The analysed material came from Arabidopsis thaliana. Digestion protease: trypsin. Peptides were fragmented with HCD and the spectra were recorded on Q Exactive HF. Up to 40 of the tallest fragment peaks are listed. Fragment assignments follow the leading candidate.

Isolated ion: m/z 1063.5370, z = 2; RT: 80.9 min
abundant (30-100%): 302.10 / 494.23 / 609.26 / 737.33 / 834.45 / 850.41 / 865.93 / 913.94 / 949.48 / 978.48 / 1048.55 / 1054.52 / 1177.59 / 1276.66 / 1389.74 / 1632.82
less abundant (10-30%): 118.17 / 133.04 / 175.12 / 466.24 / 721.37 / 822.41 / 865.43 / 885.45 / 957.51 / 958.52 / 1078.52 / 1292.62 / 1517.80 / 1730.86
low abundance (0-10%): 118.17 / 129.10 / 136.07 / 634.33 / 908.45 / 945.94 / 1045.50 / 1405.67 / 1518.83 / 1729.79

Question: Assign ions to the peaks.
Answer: {"175.12": "y1", "466.24": "b9-H2O^2+", "494.23": "b5", "609.26": "b6", "634.33": "y5", "721.37": "y6", "737.33": "b7", "822.41": "a8", "834.45": "y7", "850.41": "b8", "885.45": "y15^2+", "913.94": "y16^2+", "949.48": "b9", "978.48": "y17^2+", "1048.55": "y9", "1054.52": "precursor-H2O^2+", "1078.52": "b10", "1177.59": "b11", "1276.66": "y11", "1292.62": "b12", "1389.74": "y12", "1517.80": "y13", "1632.82": "y14"}

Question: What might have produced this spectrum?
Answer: AVEGHDQLVEVDLSTNMIR, 90%

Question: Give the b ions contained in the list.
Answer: b5, b6, b7, b8, b9, b10, b11 and b12.

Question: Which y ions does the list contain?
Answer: y1, y5, y6, y7, y9, y11, y12, y13, y14, y15, y16 and y17.